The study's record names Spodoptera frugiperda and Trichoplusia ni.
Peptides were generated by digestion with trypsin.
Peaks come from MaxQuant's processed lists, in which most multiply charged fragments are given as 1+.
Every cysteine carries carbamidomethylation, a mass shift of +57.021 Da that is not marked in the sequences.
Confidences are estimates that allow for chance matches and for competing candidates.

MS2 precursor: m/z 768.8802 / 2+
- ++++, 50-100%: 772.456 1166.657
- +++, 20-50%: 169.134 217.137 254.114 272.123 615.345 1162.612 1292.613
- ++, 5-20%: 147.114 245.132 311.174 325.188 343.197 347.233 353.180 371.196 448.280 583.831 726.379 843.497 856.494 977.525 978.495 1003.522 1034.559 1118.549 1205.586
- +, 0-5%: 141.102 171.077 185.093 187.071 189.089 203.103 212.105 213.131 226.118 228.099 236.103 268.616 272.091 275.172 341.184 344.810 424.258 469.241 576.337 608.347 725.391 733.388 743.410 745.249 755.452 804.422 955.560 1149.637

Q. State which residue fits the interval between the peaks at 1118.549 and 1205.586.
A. The step is 87.037; serine (S) has residue mass 87.032 and matches it.

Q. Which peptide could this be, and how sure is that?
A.
- LMSSDCAPVQTSLK	90%

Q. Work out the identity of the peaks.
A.
- 772.456: y7
- 1292.613: y12
- 217.137: a2
- 1205.586: y11
- 843.497: y8
- 1003.522: y9
- 245.132: b2
- 1118.549: y10
- 325.188: internal-PVQ
- 147.114: y1
- 448.280: y4
- 347.233: y3
- 576.337: y5

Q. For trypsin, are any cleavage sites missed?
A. No.

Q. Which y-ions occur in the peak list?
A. y1, y3, y4, y5, y7, y8, y9, y10, y11 and y12.